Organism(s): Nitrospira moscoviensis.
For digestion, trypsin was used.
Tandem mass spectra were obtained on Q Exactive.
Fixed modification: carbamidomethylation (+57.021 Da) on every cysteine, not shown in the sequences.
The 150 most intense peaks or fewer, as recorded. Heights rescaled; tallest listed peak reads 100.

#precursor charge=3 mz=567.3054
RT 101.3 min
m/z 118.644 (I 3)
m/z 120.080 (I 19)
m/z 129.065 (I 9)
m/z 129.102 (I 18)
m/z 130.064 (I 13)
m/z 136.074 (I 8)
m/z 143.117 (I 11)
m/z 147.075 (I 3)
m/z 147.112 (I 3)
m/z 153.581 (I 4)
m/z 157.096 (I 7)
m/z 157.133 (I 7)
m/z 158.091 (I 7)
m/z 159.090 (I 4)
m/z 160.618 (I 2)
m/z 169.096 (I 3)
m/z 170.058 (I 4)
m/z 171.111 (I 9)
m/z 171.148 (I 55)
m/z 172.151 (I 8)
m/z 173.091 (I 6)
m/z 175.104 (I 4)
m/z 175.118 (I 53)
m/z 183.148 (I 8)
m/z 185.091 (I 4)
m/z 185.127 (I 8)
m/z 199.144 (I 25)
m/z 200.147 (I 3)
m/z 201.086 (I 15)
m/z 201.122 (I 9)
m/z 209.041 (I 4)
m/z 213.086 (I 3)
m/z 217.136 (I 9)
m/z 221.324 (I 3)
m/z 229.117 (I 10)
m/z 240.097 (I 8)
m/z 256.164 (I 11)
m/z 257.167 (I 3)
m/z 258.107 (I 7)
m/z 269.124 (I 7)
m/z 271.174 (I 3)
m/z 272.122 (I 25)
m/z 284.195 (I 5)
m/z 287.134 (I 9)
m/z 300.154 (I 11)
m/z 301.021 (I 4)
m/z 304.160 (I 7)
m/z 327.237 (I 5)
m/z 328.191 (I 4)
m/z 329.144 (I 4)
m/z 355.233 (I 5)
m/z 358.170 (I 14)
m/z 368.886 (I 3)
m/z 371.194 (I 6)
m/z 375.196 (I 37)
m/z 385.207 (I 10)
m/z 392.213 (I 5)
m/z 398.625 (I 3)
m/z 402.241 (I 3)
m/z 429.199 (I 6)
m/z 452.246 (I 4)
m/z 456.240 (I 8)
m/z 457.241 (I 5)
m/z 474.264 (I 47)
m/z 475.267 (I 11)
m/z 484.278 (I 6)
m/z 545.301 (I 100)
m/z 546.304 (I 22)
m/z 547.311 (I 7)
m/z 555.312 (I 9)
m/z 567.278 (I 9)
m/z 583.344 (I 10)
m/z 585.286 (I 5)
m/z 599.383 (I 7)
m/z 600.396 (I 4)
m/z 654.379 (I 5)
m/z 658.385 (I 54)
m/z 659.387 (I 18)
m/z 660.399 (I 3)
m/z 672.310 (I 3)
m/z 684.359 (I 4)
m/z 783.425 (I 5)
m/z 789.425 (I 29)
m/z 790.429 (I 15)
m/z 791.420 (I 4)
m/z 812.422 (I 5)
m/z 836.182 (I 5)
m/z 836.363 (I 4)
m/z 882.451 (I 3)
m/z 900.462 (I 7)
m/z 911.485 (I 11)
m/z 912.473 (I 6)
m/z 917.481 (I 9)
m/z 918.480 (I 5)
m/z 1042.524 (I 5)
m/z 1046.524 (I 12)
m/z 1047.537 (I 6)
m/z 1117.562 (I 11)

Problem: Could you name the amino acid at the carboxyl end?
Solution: Arginine, i.e. R.

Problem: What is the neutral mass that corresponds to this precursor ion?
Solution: 1698.894 Da; that is (m/z − 1.00728) times 3.

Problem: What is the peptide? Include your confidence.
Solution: VVGVDLAEQMLAVAER
Probability correct: 99%

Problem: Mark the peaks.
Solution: {"129.102": "VG-CO internal", "143.117": "AV-CO internal", "157.096": "VG internal", "157.133": "LA-CO internal", "158.091": "y1-NH3", "171.111": "AV internal", "171.148": "a2", "172.151": "a2 M+1", "173.091": "AE-CO internal", "175.118": "y1", "185.127": "LA internal", "199.144": "b2", "200.147": "b2 M+1", "201.086": "AE internal", "201.122": "DL-CO internal", "229.117": "DL internal", "240.097": "EQ-H2O internal", "256.164": "b3", "257.167": "b3 M+1", "258.107": "EQ internal", "272.122": "GVD internal", "284.195": "LAV internal", "287.134": "y2-NH3", "300.154": "DLA internal", "304.160": "y2", "327.237": "a4", "329.144": "AEQ internal", "355.233": "b4", "358.170": "y3-NH3", "371.194": "VGVD internal", "375.196": "y3", "385.207": "GVDL internal", "429.199": "DLAE internal", "452.246": "b5-H2O", "474.264": "y4", "475.267": "y4 M+1", "545.301": "y5", "546.304": "y5 M+1", "547.311": "y5 M+2", "583.344": "b6", "654.379": "b7", "658.385": "y6", "659.387": "y6 M+1", "783.425": "b8", "789.425": "y7", "790.429": "y7 M+1", "900.462": "y8-NH3", "911.485": "b9", "917.481": "y8", "918.480": "y8 M+1", "1042.524": "b10", "1046.524": "y9", "1117.562": "y10"}

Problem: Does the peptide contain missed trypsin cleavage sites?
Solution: It has none.